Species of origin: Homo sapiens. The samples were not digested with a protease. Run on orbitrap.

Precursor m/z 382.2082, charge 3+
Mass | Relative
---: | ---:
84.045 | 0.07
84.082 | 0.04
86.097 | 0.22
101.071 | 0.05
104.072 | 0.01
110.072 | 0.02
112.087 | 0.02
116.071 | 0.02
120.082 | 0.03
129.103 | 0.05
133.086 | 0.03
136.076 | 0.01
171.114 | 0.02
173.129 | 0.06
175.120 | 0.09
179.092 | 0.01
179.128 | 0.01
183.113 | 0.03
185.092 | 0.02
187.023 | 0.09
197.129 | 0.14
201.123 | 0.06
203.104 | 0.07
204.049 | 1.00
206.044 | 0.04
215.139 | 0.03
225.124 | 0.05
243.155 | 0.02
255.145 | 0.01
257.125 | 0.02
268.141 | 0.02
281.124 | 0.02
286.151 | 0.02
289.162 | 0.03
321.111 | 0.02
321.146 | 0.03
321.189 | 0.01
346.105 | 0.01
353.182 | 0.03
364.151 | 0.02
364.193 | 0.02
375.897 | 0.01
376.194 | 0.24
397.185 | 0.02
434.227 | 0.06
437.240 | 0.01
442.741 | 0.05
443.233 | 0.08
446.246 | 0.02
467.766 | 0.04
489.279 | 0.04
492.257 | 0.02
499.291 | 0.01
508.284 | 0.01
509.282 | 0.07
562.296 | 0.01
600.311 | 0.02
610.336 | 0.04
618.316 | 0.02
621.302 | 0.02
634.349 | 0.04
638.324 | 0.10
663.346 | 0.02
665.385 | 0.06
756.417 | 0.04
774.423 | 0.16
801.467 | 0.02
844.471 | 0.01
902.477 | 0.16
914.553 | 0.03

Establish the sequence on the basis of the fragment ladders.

Precursor record: m/z 382.2082 | charge 3+ | neutral mass 1143.603 Da.

y ladder as read from the C-terminus, with water plus a proton (19.018) as the base:
y1 175.120: +156.102 = R
y2 289.162: +114.042 = N
y3 376.194: +87.032 = S
y4 489.279: +113.085 = L/I
y5 618.316: +129.037 = E
y6 774.423: +156.107 = R
y7 902.477: +128.054 = Q
Gap from the last y ion to MH+: 242.13 = a gap, perhaps E + L/I, or K + N

Putting the steps together: (242.13 Da)QRELSNR. This is not a full sequence. L is written for L/I.

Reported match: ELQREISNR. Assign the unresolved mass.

- EL: calculated 242.127, observed 242.13
The peptide's calculated mass is 1143.600 Da.

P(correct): 99%
Assignments:
| m/z | ion |
|---|---|
| 376.19 | y3 |
| 86.10 | immonium L/I |
| 774.42 | y6 |
| 902.48 | y7 |
| 638.32 | b5-H2O |
| 175.12 | y1 |
| 443.23 | y7-NH3 2+ |
| 509.28 | b4-H2O |
| 84.05 | immonium E-H2O |
| 101.07 | immonium Q |
| 225.12 | b2-H2O |
| 442.74 | y7-H2O 2+ |
| 489.28 | y4 |
| 756.42 | y6-H2O |
| 353.18 | b3-H2O |
| 289.16 | y2 |
| 215.14 | a2 |
| 112.09 | immonium R-NH3 |
| 600.31 | y5-H2O |
| 618.32 | y5 |
| 255.15 | b4-H2O 2+ |
| 508.28 | y8 2+ |